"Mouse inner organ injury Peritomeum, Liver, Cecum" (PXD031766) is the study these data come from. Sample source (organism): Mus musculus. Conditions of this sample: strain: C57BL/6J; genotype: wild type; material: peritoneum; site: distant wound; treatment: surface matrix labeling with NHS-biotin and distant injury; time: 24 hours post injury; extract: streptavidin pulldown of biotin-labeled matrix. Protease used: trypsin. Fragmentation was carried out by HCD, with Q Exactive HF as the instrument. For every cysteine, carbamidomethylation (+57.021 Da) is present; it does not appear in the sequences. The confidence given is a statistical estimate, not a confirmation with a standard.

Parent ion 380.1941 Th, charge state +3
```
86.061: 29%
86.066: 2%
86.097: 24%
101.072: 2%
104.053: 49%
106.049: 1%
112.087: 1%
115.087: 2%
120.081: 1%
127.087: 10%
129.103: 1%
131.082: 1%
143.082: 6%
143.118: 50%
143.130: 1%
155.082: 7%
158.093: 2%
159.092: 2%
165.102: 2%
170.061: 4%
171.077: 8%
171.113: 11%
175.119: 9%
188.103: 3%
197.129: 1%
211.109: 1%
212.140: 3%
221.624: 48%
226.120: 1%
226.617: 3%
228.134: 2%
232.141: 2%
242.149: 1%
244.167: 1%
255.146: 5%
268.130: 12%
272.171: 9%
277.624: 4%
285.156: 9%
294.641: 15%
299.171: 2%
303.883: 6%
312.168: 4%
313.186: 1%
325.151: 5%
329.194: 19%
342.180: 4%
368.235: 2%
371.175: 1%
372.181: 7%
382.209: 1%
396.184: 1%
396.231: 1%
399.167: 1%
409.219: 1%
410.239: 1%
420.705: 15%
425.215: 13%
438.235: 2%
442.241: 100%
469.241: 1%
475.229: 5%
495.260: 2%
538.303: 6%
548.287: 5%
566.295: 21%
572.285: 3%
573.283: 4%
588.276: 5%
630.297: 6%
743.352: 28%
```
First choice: GLAGPP(+15.99)GMP(+15.99)GPR
Confidence: 90%
Not ruled out: none
Modified residues: oxidation on P6 and oxidation on P9 | Monoisotopic mass: 1137.5601 Da | Explained intensity: 78% | Backbone bonds with an ion: 10 of 11 | Protein's organism: Mus musculus | Observed mass: 1137.560 Da
Peak annotations:
  175.119 y1
  272.171 y2
  329.194 y3
  165.102 y3++
  442.241 y4
  221.624 y4++
  573.283 y5
  630.297 y6
  743.352 y7
  372.181 y7++
  420.705 y8++
  171.113 b2
  242.149 b3
  299.171 b4
  566.295 b7
  158.093 y1-NH3
  255.146 y2-NH3
  312.168 y3-NH3
  425.215 y4-NH3
  548.287 b7-H2O
  143.118 a2
  127.087 internal GP-CO
  143.082 internal P(+15.99)G-CO
  155.082 internal GP
  171.077 internal P(+15.99)G
  211.109 internal PP(+15.99)
  226.120 internal AGP
  268.130 internal GPP(+15.99)
  325.151 internal GPP(+15.99)G
  86.097 imm. L/I
  104.053 imm. M
  112.087 imm. R-NH3